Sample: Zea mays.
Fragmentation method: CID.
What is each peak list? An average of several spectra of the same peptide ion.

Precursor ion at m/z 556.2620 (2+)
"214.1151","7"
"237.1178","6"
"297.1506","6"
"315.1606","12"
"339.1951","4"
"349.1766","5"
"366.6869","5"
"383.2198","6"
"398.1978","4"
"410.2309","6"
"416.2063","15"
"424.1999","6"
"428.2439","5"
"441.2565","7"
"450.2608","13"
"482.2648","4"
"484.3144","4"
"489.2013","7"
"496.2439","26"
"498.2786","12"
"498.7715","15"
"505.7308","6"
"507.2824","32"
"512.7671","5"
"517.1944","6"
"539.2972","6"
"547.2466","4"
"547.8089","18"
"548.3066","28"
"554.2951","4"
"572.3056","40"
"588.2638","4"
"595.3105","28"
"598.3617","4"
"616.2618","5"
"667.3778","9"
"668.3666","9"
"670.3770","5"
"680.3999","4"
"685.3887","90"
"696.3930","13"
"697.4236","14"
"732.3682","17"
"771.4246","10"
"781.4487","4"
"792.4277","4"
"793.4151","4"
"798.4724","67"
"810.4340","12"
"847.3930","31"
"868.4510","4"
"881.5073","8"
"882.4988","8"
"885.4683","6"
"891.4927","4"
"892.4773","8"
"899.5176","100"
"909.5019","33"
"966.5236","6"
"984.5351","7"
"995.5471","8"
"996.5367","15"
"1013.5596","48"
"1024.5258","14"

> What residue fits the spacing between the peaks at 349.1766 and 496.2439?
Gap 147.0673: phenylalanine (F), residue mass 147.0684.

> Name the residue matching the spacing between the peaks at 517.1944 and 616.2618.
Taking the difference yields 99.0674, in agreement with valine (V), residue mass 99.0684.

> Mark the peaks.
349.1766 is y3 +SSR, 496.2439 is y4 +F, 595.3105 is y5 +V, 732.3682 is y6 +H, 366.6869 is y6(2+), 847.3930 is y7 +D, 424.1999 is y7(2+), 505.7308 is y8(2+) +Y, 517.1944 is b4, 616.2618 is b5 +V, 237.1178 is a2, 489.2013 is a4, 588.2638 is a5, 547.2466 is prec-H2O(2+)

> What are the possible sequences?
{"TYDHVFSSR": 0.99}

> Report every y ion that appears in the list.
y3, y4, y5, y6, y7 and y8.

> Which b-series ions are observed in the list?
b4 and b5.